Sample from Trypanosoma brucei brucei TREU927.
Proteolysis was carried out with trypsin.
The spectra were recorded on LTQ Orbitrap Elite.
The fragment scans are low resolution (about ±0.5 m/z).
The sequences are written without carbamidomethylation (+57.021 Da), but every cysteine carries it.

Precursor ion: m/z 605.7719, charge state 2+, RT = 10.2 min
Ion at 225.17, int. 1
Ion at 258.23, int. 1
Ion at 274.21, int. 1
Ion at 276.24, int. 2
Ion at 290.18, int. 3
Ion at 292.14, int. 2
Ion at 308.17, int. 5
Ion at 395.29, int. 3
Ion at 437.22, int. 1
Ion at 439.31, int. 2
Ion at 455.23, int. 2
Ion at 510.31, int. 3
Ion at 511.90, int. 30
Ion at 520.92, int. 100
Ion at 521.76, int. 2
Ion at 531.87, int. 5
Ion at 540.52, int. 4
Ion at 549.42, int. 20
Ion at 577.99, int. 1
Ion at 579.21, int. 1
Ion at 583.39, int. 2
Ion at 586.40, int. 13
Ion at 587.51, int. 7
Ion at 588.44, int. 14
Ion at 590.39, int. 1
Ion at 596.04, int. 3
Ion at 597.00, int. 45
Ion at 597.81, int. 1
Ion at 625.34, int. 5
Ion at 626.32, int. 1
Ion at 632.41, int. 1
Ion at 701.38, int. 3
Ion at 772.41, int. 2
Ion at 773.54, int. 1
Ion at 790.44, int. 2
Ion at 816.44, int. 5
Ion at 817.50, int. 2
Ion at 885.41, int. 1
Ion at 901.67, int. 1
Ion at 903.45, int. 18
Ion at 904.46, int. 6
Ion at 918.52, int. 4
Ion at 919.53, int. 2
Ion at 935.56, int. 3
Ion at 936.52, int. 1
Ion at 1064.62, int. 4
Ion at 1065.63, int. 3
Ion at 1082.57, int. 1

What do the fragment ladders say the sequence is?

With m/z 605.7719 and charge 2+, the precursor has a neutral mass of 1209.529 Da.

For the y series, read from the C-terminus and start from water plus a proton (19.018):
y2 276.24: +257.22 = a gap (could be A + W, or C(+57.02) + P, or E + K/Q, or R + T, in either order)
y3 439.31: +163.07 = Y
y4 586.40: +147.09 = F
y5 701.38: +114.98 = D
y6 816.44: +115.06 = D
y7 903.45: +87.01 = S
Taking the last y ion from MH+ leaves 307.09 = a gap (could be C(+57.02) + F, or C(+57.02) + M(+15.99), in either order)

Starting from a proton (1.007), the b series reads from the N-terminus:
b 308.17: +307.16 = a gap (could be C(+57.02) + F, or C(+57.02) + M(+15.99), in either order)
b 395.29: +87.12 = S
b 510.31: +115.02 = D
b 625.34: +115.03 = D
b 772.41: +147.07 = F
b 935.56: +163.15 = Y
b 1064.62: +129.06 = E
From: last b ion; to: whole peptide (MH+ - H2O); difference: 127.91 = K/Q

That gives [gap 307.16]SDDFYE(K/Q); these steps do not settle the rest.

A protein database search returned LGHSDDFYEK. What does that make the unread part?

LGH accounts for the 307.16 gap (calc. 307.164).
Peptide mass: 1209.530 Da (calculated).

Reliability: 99%
Peak identities: 276.24 is y2 | 290.18 is b3-H2O | 308.17 is b3 | 395.29 is b4 | 439.31 is y3 | 510.31 is b5 | 511.90 is y8-H2O++ | 520.92 is y8++ | 549.42 is y9++ | 586.40 is y4 | 597.00 is precursor-H2O++ | 625.34 is b6 | 626.32 is b6 isotope | 701.38 is y5 | 772.41 is b7 | 816.44 is y6 | 817.50 is y6 isotope | 903.45 is y7 | 904.46 is y7 isotope | 935.56 is b8 | 936.52 is b8 isotope | 1064.62 is b9 | 1065.63 is b9 isotope